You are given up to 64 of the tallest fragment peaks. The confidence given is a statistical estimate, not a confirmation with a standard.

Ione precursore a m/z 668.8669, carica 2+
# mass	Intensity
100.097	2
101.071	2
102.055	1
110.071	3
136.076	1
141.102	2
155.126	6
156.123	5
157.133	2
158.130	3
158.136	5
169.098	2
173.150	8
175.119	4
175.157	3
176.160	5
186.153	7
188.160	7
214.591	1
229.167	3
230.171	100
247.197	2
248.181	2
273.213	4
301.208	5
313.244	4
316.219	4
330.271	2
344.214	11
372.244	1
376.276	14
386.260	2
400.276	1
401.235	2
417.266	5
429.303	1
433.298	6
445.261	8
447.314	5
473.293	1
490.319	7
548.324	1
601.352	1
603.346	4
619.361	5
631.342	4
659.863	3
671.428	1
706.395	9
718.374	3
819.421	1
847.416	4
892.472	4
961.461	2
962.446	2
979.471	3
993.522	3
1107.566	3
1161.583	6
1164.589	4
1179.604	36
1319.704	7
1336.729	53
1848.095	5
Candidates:
1. (+229.16)-NTWSENK(+229.16), 0.99
PTMs: a TMT 6/10/11-plex tag on the N-terminus and a TMT 6/10/11-plex tag on K7 | Chemical formula: C53[13C]8H95N13[15N]2O18 | Precursor mass error: +0.3 ppm | Intensity explained: 59% | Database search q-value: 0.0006 | Protein: Proline-rich protein PRCC (PRCC, Q92733) | Order not shown by the fragments: none
Peak annotations: 376.276 is y1 +K(+229.16), 490.319 is y2 +N, 619.361 is y3 +E, 706.395 is y4 +S, 892.472 is y5 +W, 993.522 is y6 +T, 344.214 is b1 +(+229.16)-N, 445.261 is b2 +T, 631.342 is b3 +W, 718.374 is b4 +S, 847.416 is b5 +E, 961.461 is b6 +N, 473.293 is y2-NH3, 601.352 is y3-H2O, 316.219 is a1, 417.266 is a2, 603.346 is a3, 819.421 is a5, 659.863 is p-H2O^2, 1336.729 is p, 102.055 is E immonium, 230.171 is intact tag

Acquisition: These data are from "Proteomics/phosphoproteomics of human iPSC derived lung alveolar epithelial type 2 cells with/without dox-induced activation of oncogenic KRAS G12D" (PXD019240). organism=Homo sapiens. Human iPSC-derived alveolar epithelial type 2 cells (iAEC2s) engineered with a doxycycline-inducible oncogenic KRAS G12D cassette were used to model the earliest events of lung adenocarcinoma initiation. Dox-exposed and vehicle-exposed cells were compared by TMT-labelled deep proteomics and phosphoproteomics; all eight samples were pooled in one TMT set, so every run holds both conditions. Digestion protease: trypsin. Measured on Q Exactive HF-X. Fragment m/z values are singly charged equivalents where a charge could be assigned, and as recorded otherwise.